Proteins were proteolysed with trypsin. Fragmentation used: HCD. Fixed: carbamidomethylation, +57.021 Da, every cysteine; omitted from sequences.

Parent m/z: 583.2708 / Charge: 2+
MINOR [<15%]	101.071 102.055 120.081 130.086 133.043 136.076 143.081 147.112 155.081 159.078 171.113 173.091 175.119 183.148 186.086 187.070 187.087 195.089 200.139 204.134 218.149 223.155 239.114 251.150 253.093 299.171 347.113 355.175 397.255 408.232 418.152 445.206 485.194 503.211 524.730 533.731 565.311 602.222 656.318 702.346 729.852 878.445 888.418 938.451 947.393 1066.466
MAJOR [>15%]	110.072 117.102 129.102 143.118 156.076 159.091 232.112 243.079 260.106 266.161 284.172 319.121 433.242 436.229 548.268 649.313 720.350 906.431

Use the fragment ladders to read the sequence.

A precursor at m/z 583.2708 with charge 2+ means a neutral mass of 1164.527 Da.

y ions: C-terminus first, starting mass water plus a proton (19.018):
y1 147.112: +128.094 = K
y2 218.149: +71.037 = A
y4 433.242: +215.093 = a gap consistent with N + T, or Q + S
y5 548.268: +115.026 = a gap consistent with D
y6 649.313: +101.045 = T
y7 720.350: +71.037 = A
y8 906.431: +186.081 = W
y9 1066.466: +160.035 = C(+57.02)
From: last y ion; to: whole peptide (MH+); difference: 99.07 = V

Combined: VCWAT[gap 115.026][gap 215.093]AK. These steps give only the mass of each gap.

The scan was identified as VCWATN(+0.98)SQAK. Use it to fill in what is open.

- N(+0.98): calculated 115.027, observed 115.026
- SQ: calculated 215.091, observed 215.093
Total: 1164.523 Da calculated, 1164.527 Da from the precursor.

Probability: 98%
Fragment annotation: y1+ (147.112); y2+ (218.149); y4+ (433.242); y5+ (548.268); y6+ (649.313); y7+ (720.350); y8+ (906.431); y9+ (1066.466); y9++ (533.731); b2+ (260.106); y1-H2O+ (129.102); y1-NH3+ (130.086); y2-H2O+ (200.139); y7-H2O+ (702.346); y8-H2O+ (888.418); y8-NH3++ (445.206); y9-H2O++ (524.730); a2+ (232.112); int AT-H2O (155.081); int AT (173.091); int CW-CO (319.121); int CW (347.113); int CWA (418.152); imm. Q (101.071); imm. C(cam) (133.043); imm. W (159.091)